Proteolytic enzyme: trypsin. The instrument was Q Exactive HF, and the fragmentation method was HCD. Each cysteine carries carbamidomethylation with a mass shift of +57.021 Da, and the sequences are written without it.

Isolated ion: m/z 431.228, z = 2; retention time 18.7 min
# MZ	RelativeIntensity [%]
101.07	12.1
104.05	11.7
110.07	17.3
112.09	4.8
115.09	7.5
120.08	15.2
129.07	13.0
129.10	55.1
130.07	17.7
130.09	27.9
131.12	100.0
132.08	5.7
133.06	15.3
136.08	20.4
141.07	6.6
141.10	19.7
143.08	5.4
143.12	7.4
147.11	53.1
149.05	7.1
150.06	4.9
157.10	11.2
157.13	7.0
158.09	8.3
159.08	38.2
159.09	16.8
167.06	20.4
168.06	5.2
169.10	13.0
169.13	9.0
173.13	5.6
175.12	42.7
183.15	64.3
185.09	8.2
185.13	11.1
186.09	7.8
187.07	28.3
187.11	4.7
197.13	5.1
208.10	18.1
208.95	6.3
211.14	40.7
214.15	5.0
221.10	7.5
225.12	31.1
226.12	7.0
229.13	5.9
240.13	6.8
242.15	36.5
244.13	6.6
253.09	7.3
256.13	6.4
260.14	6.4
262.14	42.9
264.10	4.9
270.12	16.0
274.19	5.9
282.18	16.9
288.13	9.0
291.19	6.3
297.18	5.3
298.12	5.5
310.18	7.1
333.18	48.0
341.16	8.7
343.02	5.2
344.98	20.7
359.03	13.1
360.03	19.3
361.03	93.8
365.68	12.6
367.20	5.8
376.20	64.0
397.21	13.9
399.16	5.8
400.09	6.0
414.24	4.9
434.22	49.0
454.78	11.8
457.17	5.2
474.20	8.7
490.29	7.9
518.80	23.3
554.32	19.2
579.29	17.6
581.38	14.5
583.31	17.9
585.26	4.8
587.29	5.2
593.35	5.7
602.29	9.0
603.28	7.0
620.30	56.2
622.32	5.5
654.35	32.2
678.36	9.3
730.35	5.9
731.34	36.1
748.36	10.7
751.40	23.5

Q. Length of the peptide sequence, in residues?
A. It has 7 residues.

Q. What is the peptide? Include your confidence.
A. LQWTADK (0.99)

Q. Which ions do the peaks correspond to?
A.
| m/z | ion |
|---|---|
| 101.07 | Q immonium |
| 129.10 | y1-H2O+ |
| 130.09 | y1-NH3+ |
| 147.11 | y1+ |
| 159.09 | W immonium |
| 214.15 | a2+ |
| 225.12 | b2-NH3+ |
| 242.15 | b2+ |
| 244.13 | y2-H2O+ |
| 262.14 | y2+ |
| 333.18 | y3+ |
| 365.68 | y6-H2O++ |
| 434.22 | y4+ |
| 474.20 | internal WTAD |
| 602.29 | y5-H2O+ |
| 620.30 | y5+ |
| 730.35 | y6-H2O+ |
| 731.34 | y6-NH3+ |
| 748.36 | y6+ |

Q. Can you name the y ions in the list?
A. y1, y2, y3, y4, y5 and y6.

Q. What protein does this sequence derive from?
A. Dynein-1-beta heavy chain, flagellar inner arm I1 complex (DHC10, Q9MBF8), residues 754 to 760.

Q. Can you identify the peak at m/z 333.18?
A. The ion y3+ accounts for m/z 333.18: the last 3 residues (ADK), charge 1+.